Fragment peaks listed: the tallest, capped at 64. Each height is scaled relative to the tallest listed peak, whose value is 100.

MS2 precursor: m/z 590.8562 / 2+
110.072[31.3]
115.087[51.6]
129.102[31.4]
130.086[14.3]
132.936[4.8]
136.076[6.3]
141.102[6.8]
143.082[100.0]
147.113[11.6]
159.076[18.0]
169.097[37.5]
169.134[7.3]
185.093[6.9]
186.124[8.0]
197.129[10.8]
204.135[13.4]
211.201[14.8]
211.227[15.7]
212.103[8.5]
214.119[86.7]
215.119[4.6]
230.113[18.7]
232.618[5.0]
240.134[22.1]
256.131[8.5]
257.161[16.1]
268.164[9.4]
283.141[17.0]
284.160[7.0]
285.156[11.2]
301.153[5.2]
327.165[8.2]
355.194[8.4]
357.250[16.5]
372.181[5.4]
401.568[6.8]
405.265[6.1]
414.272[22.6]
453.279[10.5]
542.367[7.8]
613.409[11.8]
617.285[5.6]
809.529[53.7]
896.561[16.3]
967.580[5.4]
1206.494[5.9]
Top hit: AAAASPVAK[Carbamidomethyl]PLK 0.70; alternatively anything else 0.30
Neutral mass: 1179.698 Da
Peaks accounted for: 115.087 [a2] | 129.102 [y1-H2O] | 130.086 [y1-NH3] | 143.082 [b2] | 147.113 [y1] | 159.076 [int. AS] | 169.134 [int. PV-CO] | 185.093 [int. SP] | 186.124 [a3] | 197.129 [int. PV] | 212.103 [int. AAS-H2O] | 214.119 [b3] | 230.113 [int. AAS] | 256.131 [int. ASP] | 257.161 [a4] | 268.164 [int. PVA] | 284.160 [int. SPV] | 285.156 [b4] | 301.153 [int. AAAS] | 327.165 [int. AASP] | 357.250 [y3] | 405.265 [y7++] | 542.367 [y4] | 613.409 [y5] | 809.529 [y7] | 896.561 [y8] | 967.580 [y9]

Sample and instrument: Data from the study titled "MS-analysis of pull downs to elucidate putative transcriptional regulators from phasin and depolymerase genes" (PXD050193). The sample comes from Cupriavidus necator H16. Sample details: strain: Re2058/pCB113 (derived from H16); material: promoter pull-down eluate from crude protein extract; medium: mineral salts medium with canola oil and urea; treatment: promoter DNA pull-down. The sample was digested using trypsin. Acquisition was done on Q Exactive HF. Fragment peaks have been charge-reduced to 1+ wherever their charge could be determined.